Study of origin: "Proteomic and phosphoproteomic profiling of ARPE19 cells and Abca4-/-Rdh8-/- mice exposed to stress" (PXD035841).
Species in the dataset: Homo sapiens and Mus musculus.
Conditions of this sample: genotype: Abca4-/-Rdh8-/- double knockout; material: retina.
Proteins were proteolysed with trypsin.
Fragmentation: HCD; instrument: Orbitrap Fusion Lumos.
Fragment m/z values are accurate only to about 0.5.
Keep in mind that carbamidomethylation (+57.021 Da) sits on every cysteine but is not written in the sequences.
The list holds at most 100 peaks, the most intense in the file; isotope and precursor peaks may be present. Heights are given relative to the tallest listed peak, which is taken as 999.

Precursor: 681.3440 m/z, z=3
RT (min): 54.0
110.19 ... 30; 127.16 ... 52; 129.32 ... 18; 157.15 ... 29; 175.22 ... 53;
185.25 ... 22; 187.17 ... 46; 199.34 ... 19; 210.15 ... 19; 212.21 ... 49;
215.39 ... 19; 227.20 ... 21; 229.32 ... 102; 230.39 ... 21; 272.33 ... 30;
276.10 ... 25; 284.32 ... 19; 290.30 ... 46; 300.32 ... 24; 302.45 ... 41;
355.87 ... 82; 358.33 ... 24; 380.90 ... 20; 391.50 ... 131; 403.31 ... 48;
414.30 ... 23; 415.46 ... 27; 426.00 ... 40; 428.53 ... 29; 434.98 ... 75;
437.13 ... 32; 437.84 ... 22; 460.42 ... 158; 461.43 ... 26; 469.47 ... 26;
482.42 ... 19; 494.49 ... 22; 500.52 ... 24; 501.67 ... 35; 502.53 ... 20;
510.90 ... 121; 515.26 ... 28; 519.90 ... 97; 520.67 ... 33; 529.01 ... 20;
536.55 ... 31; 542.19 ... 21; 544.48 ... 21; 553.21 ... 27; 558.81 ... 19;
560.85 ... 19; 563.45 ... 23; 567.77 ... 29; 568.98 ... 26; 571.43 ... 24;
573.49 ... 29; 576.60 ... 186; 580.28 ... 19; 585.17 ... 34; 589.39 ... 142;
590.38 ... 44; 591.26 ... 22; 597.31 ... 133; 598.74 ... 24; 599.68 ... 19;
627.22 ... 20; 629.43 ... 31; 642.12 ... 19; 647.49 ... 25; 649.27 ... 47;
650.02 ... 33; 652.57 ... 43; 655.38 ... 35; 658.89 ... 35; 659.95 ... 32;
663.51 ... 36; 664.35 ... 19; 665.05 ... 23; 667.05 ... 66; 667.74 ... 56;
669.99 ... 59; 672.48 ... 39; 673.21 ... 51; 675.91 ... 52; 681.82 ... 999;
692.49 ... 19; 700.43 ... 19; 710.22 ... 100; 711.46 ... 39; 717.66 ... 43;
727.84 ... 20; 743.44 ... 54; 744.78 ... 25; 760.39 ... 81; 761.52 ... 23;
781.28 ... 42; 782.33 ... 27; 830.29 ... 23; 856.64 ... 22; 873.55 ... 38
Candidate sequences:
#1 HEDTNLASSTIIK[+43.0058]EGIDR (confidence 90%)
Share of listed intensity explained: 28% | Bonds covered: 13 of 17 | Residues whose order the peaks leave open: H1-N5
Annotation: 175.22 = y1, 290.30 = y2, 403.31 = y3, 460.42 = y4, 589.39 = y5, 760.39 = y6, 873.55 = y7, 544.48 = y9^2, 667.05 = y12^2, 597.31 = b5, 355.87 = b6^2, 391.50 = b7^2, 434.98 = b8^2, 529.01 = b10^2, 642.12 = b12^2, 157.15 = y1-H2O, 743.44 = y6-NH3, 580.28 = b5-NH3, 519.90 = b10-H2O^2, 110.19 = H immonium, 461.43 = y4 13C, 590.38 = y5 13C, 761.52 = y6 13C